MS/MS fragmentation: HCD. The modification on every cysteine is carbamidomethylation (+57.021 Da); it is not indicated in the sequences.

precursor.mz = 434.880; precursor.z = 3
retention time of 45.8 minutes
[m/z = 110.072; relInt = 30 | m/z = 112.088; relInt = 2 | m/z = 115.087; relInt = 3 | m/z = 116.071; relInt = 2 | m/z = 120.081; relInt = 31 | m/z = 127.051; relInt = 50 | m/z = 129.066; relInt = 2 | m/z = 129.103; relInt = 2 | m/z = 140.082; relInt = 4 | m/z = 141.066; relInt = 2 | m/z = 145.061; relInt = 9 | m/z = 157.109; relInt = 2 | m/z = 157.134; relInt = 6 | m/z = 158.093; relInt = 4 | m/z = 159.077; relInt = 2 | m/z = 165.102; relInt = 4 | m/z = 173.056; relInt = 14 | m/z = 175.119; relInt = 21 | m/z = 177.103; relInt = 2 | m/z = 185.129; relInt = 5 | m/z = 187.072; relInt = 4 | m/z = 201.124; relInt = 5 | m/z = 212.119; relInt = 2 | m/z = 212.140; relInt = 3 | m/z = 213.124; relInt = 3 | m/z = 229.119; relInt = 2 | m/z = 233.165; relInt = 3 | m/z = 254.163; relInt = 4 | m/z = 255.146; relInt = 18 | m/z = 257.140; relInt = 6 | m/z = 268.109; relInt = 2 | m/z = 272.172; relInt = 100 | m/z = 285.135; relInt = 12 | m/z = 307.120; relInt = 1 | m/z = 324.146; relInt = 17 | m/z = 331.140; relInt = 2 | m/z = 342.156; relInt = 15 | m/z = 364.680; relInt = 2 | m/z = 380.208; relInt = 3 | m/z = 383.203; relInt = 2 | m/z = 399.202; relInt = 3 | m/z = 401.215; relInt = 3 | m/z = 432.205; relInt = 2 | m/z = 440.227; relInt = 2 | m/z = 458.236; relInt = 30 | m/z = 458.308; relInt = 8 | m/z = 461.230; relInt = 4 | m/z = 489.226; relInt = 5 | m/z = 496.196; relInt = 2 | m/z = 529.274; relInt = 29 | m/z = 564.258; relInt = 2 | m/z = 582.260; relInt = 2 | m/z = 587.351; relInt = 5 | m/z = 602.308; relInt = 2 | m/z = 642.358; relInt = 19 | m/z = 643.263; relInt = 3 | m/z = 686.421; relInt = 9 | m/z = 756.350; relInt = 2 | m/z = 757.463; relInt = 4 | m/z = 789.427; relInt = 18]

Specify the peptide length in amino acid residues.
Length: 12 residues.

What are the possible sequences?
GN[+0.9840]GFHFLAGEPR
Assignment confidence: firm, 99%

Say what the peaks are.
272.172 → y2
120.081 → F immonium
110.072 → H immonium
458.236 → y4
529.274 → y5
175.119 → y1
642.358 → y6
789.427 → y7
255.146 → y2-NH3
342.156 → int(GFH)
173.056 → b2
285.135 → int(FH)
145.061 → a2
257.140 → int(FH-CO)
157.134 → int(LA-CO)
185.129 → int(LA)
489.226 → int(GFHF)
254.163 → y2-H2O
158.093 → y1-NH3
187.072 → int(GE)
643.263 → b6-H2O
401.215 → y3
159.077 → int(GE-CO)
129.066 → int(AG)
496.196 → b5-H2O
157.109 → y1-H2O
440.227 → y4-H2O
756.350 → b7-H2O
432.205 → int(FHF)
112.088 → R-NH3 immonium
331.140 → b6++
383.203 → y3-H2O

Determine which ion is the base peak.
The peak at m/z 272.172 comes from y2, that is, the last 2 residues (PR), charge 1+.

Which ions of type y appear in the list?
y1, y2, y3, y4, y5, y6 and y7.

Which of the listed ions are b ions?
b2 and b6.